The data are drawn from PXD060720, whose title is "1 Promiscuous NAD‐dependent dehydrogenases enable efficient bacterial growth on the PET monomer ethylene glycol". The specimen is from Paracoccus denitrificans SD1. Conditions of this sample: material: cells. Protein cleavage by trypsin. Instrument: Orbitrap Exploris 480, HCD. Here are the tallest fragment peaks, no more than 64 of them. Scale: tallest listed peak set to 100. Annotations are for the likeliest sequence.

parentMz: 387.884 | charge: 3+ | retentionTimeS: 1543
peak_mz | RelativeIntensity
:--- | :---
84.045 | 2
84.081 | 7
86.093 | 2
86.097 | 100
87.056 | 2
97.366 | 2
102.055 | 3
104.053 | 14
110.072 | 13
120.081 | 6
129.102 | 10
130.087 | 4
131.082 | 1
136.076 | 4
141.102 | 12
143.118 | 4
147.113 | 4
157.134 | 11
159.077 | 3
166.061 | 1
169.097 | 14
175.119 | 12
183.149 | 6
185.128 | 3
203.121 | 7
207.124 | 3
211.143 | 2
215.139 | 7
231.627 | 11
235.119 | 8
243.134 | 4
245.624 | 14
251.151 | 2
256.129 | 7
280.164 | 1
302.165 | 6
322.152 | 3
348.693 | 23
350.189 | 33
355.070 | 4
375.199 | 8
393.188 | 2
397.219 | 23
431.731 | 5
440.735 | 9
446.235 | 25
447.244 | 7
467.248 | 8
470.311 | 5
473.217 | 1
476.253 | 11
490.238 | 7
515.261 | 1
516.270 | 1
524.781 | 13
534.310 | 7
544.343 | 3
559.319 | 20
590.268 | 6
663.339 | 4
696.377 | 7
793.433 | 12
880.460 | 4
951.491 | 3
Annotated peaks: 84.045 = immonium E-18; 86.097 = immonium L/I; 102.055 = immonium E; 110.072 = immonium H; 131.082 = internal AS-28; 141.102 = internal PA-28; 157.134 = internal LA-28; 159.077 = internal AS; 169.097 = internal PA; 175.119 = y(1); 183.149 = a(2); 185.128 = internal LA; 207.124 = internal PH-28; 211.143 = b(2); 235.119 = internal PH; 251.151 = internal HL; 256.129 = internal PAS; 280.164 = y(5)^2+; 302.165 = b(6)^2+; 322.152 = internal SPH; 348.693 = y(6)^2+; 350.189 = y(10)^3+; 375.199 = y(3); 393.188 = internal ASPH; 397.219 = y(7)^2+; 431.731 = y(8)-18^2+; 440.735 = y(8)^2+; 446.235 = y(4); 467.248 = y(9)-18^2+; 476.253 = y(9)^2+; 490.238 = internal PASPH; 516.270 = y(10)-17^2+; 524.781 = y(10)^2+; 559.319 = y(5); 696.377 = y(6); 793.433 = y(7); 880.460 = y(8); 951.491 = y(9)
Best hit: LPASPHLAAER
Conf.: confident
Modifications: none
Formula: C51H84N16O15
Calculated monoisotopic mass: 1160.6302 Da
Source protein: ATP-dependent dethiobiotin synthetase BioD (bioD, A1B658)
Protein's organism: Paracoccus denitrificans
Precursor neutral mass: 1160.630 Da